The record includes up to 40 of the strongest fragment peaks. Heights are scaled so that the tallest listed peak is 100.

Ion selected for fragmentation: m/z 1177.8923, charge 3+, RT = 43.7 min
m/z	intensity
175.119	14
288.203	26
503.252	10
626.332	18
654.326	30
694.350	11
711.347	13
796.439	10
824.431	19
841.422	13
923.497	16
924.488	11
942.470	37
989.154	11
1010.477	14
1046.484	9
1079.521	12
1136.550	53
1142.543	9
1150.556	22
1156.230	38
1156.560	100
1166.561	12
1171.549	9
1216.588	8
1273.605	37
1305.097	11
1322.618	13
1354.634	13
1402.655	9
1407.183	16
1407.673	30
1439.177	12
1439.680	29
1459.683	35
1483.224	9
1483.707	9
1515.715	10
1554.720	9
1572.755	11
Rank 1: YPIEHGIITNWDDM(+15.99)EK(+58.01)IWHHTFYNELR, very low
Measured neutral mass: 3530.655 Da
Peak labels: {"y1": 175.119, "y2": 288.203, "b4": 503.252, "b11-NH3^2": 654.326, "y5": 694.350, "b12-H2O^2": 711.347, "y6": 841.422, "b8": 923.497, "y7": 942.470, "y8": 1079.521, "y9": 1216.588, "y19^2": 1305.097, "y10": 1402.655, "b12": 1439.680, "b13": 1554.720}

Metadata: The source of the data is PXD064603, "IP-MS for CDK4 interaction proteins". Taxonomy: Homo sapiens. Sample details: strain: HEK-293T; material: cells; genotype: Flag empty vector; treatment: anti-Flag immunoprecipitation; time: 48 h after transfection; extract: Flag M2-agarose pull-down, SDS-PAGE. Digestion enzyme: trypsin. Measured on Orbitrap Fusion Lumos (HCD).